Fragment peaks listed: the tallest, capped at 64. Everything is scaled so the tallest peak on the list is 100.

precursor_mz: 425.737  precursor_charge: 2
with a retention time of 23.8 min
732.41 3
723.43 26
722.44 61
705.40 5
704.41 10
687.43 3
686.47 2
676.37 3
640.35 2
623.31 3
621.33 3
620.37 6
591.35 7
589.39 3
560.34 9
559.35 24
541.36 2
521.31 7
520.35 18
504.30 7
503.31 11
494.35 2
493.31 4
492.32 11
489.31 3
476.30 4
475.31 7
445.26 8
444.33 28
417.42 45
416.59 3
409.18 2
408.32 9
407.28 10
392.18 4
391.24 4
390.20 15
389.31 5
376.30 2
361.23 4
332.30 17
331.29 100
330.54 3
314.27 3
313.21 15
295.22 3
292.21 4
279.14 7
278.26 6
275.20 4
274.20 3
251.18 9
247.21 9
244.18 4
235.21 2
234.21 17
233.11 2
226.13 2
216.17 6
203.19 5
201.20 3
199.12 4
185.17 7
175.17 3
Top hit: KYDIPSK
Assignment confidence: 0.99
Molecular formula: C39H63N9O12
Calculated monoisotopic mass: 849.4596 Da
Backbone bonds with an ion: 6 of 6
Neutral mass: 849.459 Da
Order not fixed by the main ion series: none
Fragment matches:
mz,ion
234.21,y2
331.29,y3
444.33,y4
559.35,y5
722.44,y6
292.21,b2
407.28,b3
520.35,b4
704.41,b6
216.17,y2-H2O
313.21,y3-H2O
541.36,y5-H2O
274.20,b2-H2O
275.20,b2-NH3
389.31,b3-H2O
390.20,b3-NH3
503.31,b4-NH3
686.47,b6-H2O
687.43,b6-NH3
492.32,a4
391.24,b3-NH3 M+1
445.26,y4 M+1
521.31,b4 M+1
560.34,y5 M+1
723.43,y6 M+1

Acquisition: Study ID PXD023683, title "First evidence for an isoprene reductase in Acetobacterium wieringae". Conditions of this sample: organism: enrichment culture (Acetobacterium wieringae and Comamonas sp.); material: cells; medium: H2/bicarbonate minimal medium; treatment: isoprene; time: 10 days. Protease: trypsin. MS instrument: Orbitrap Fusion Lumos | fragmentation: HCD. Fragments were measured at unit resolution, so match them within 0.5 m/z.